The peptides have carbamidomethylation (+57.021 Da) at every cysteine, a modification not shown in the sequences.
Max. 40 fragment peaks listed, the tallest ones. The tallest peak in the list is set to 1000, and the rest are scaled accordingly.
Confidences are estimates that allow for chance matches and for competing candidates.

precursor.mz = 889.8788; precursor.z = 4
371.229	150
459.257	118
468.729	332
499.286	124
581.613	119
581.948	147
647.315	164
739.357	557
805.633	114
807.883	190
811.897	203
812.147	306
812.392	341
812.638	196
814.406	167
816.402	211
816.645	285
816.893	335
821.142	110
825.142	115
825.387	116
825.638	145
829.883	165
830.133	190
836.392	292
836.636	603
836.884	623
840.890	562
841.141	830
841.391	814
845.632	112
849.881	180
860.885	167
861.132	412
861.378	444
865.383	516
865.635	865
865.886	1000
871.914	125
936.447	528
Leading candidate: unassigned
Observed mass: 3555.486 Da

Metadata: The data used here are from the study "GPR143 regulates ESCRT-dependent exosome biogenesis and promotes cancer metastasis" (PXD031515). The sample analysed here came from Homo sapiens. Instrument | Q Exactive.